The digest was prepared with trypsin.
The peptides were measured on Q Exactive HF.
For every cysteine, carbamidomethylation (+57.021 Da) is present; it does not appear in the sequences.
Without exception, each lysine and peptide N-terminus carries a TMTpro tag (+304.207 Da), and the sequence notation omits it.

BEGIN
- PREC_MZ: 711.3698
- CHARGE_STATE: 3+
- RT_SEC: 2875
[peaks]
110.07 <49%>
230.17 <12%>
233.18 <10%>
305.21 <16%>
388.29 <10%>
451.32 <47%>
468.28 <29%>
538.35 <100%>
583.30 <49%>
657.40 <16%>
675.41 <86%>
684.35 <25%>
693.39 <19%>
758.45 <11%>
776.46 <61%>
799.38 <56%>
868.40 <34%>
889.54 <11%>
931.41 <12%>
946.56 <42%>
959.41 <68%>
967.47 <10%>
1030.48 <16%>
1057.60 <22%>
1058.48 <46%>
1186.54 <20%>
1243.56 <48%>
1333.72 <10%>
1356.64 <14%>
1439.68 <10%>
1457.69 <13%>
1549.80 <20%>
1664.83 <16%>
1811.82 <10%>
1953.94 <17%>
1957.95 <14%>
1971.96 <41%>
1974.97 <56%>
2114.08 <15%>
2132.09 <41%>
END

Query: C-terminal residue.
Lysine, symbol K.

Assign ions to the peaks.
451.32 [y1], 538.35 [y2], 675.41 [y3], 776.46 [y4], 889.54 [y5], 946.56 [y6], 1333.72 [y9], 1549.80 [y11], 1664.83 [y12], 468.28 [b1], 583.30 [b2], 684.35 [b3], 799.38 [b4], 959.41 [b5], 1058.48 [b6], 1186.54 [b7], 1243.56 [b8], 1356.64 [b9], 1457.69 [b10], 657.40 [y3-H2O], 758.45 [y4-H2O], 1057.60 [y7-NH3], 1439.68 [b10-H2O], 931.41 [a5], 1030.48 [a6], 2132.09 [prec], 110.07 [H immonium], 305.21 [whole tag]

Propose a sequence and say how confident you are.
YN[Deamidated]TDCVQGLTHSK
Conf.: confident, 99%

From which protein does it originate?
Sodium/potassium-transporting ATPase subunit alpha-3 (Atp1a3, P06687), residues 45 to 57.

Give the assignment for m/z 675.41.
The peak at m/z 675.41 is assigned to y3, which represents the last 3 residues (HSK), charge 1+.

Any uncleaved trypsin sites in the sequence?
Missed sites: 0.

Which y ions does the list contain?
y1, y2, y3, y4, y5, y6, y9, y11 and y12.